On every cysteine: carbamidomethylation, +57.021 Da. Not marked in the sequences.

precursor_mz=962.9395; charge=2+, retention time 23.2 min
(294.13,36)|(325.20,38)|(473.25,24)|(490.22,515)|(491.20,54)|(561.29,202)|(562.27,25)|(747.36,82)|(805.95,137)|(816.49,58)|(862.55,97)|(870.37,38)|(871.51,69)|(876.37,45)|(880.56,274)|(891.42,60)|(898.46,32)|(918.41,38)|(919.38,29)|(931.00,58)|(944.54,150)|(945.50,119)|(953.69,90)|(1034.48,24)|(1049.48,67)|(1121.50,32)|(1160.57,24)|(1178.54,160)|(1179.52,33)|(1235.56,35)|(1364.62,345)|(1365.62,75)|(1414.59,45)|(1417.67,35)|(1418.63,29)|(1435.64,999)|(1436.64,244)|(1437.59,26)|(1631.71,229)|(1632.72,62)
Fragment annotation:
* 294.13 = y2
* 490.22 = y4
* 561.29 = y5
* 747.36 = y7
* 876.37 = y8
* 1034.48 = y10
* 1414.59 = y13
* 805.95 = y15 2+
* 862.55 = y16 2+
* 891.42 = b8
* 1049.48 = b10
* 1178.54 = b11
* 1235.56 = b12
* 1364.62 = b13
* 1435.64 = b14
* 1631.71 = b16
* 816.49 = b16 2+
* 880.56 = b17 2+
* 473.25 = y4-NH3
* 944.54 = b9-H2O
* 1160.57 = b11-H2O
* 1417.67 = b14-H2O
* 953.69 = precursor-H2O 2+
* 491.20 = y4 iso1
* 562.27 = y5 iso1
* 1179.52 = b11 iso1
* 1365.62 = b13 iso1
* 1436.64 = b14 iso1
* 1632.72 = b16 iso1
Peptide call: SNLPVHQDASEGEAPVQM[Oxidation]
Probability: 0.99
Other contenders: nothing close
Formula: C79H125N23O31S; Monoisotopic mass: 1923.8633 Da; Explained intensity: 89%; Observed mass: 1923.864 Da; Residues the ladder does not order: S1-N2, P4-V5, H6-D8, A9-S10, P15-V16

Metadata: The sample: run type: standard; material: synthetic tryptic peptide pool. Acquired on Orbitrap Fusion ETD with CID. Expect fragment mass errors of up to 0.5 m/z. Material: synthetic peptides.